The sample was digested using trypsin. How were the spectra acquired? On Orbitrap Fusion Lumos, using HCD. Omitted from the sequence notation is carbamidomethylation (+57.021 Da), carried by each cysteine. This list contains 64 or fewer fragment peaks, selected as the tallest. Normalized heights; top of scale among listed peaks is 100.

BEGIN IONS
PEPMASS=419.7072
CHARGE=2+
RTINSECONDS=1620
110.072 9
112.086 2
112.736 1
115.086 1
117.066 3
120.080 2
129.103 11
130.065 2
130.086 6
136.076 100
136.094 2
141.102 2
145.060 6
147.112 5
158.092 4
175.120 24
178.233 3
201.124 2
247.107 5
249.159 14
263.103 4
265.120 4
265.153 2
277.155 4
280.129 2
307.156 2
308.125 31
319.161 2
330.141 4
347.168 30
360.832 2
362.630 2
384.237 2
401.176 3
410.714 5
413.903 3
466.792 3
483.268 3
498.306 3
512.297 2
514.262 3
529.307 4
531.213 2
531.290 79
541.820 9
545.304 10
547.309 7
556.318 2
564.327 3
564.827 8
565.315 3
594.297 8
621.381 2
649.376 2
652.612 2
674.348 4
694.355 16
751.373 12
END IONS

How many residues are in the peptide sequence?
Its length is 8 residues.

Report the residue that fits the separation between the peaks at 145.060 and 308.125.
With a residue mass of 163.063, tyrosine (Y) matches the gap of 163.065.

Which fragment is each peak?
- 175.12: y1 +R
- 347.17: y3 +GD
- 531.29: y5 +LA
- 694.36: y6 +Y
- 751.37: y7 +G
- 145.06: b2 +SG
- 308.13: b3 +Y
- 158.09: y1-NH3
- 330.14: y3-NH3
- 401.18: y4-NH3
- 514.26: y5-NH3
- 117.07: a2
- 280.13: a3
- 249.16: internal YL-CO
- 277.16: internal YL
- 112.09: immonium R-NH3
- 136.08: immonium Y

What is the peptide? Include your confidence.
SGYLAGDR (confidence 99%)

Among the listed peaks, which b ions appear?
b2 and b3.

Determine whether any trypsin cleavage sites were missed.
Missed sites: 0.

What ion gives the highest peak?
The ion immonium Y gives the peak at m/z 136.076; it corresponds to the immonium ion of tyrosine.

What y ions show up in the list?
y1, y3, y5, y6 and y7.